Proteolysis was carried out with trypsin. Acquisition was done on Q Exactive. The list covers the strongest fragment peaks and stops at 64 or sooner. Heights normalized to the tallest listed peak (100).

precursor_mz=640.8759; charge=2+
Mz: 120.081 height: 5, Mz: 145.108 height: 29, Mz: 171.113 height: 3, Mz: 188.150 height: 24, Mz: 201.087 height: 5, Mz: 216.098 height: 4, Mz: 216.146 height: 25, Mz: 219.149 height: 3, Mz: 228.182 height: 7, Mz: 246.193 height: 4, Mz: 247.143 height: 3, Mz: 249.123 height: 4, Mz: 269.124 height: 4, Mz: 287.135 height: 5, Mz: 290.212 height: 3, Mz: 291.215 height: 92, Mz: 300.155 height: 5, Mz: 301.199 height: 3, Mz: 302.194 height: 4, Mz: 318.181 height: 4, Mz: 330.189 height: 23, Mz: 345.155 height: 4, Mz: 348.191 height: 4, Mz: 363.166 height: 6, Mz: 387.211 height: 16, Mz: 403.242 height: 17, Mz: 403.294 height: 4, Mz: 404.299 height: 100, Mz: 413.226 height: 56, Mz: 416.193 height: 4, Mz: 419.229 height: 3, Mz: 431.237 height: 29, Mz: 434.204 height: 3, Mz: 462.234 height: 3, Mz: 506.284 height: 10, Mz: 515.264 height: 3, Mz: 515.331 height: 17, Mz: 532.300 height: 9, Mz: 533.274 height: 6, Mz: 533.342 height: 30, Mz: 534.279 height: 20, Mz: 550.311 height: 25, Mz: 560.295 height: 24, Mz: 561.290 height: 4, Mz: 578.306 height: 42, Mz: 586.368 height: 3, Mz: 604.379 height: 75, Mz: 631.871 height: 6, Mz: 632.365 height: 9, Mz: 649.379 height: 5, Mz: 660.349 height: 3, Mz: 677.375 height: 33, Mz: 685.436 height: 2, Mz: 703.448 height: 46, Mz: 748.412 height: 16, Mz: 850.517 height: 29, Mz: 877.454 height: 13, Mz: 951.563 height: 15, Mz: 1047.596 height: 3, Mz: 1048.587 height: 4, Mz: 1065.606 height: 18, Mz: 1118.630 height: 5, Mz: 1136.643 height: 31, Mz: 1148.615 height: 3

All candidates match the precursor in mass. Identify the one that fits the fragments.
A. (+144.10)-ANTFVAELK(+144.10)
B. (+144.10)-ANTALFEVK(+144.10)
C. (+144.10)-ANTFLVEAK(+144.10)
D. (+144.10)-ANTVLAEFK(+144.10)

A, i.e. (+144.10)-ANTFVAELK(+144.10). Matched b and y fragment ions: 15 for A, 7 for B, 9 for C and 7 for D.

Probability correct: 99%
Fragment assignments: 120.081 = F immonium; 145.108 = whole tag; 171.113 = internal VA; 188.150 = a1+; 201.087 = internal AE; 216.098 = internal NT; 216.146 = b1+; 219.149 = internal FV-CO; 247.143 = internal FV; 249.123 = internal TF; 291.215 = y1+; 300.155 = internal VAE; 302.194 = a2+; 318.181 = internal FVA; 330.189 = b2+; 345.155 = internal NTF-H2O; 348.191 = internal TFV; 363.166 = internal NTF; 403.242 = a3+; 404.299 = y2+; 413.226 = b3-H2O+; 419.229 = internal TFVA; 431.237 = b3+; 462.234 = internal NTFV; 515.331 = y3-H2O+; 533.342 = y3+; 550.311 = a4+; 560.295 = b4-H2O+; 578.306 = b4+; 586.368 = y4-H2O+; 604.379 = y4+; 631.871 = prec-H2O++; 632.365 = prec-NH3++; 649.379 = a5+; 660.349 = b5-NH3+; 677.375 = b5+; 685.436 = y5-H2O+; 703.448 = y5+; 748.412 = b6+; 850.517 = y6+; 877.454 = b7+; 951.563 = y7+; 1047.596 = y8-H2O+; 1048.587 = y8-NH3+; 1065.606 = y8+